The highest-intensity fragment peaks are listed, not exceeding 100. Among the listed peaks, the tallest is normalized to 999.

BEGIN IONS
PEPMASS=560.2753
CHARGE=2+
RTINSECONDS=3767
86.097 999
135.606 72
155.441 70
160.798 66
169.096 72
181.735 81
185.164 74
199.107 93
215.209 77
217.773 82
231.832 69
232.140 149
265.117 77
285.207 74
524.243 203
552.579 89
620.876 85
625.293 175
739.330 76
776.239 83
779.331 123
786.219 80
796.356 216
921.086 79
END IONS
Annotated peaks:
* 232.140 = y2+
* 524.243 = y4+
* 625.293 = y5+
* 739.330 = y6+
* 796.356 = y7+
* 779.331 = y7-NH3+
* 265.117 = internal-TY
* 86.097 = imm. L/I
Candidates, best first:
#1 [-17.0265]-QVIGNTYEGR, very high
Elemental formula: C48H74N14O17
Share of listed intensity explained: 62%
Cleavages seen: 5 of 9
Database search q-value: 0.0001
Protein match: Carboxypeptidase B (CPB1, A0A671XNG6)
Protein's organism: Sparus aurata
Order taken from the database: Q1-I3, Y7-E8, G9-R10

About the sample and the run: The analysed material came from Sparus aurata. The sample: material: liver; trial: hypoxia; time: 48 h. The proteins were cleaved with trypsin. The spectra were recorded on Q Exactive.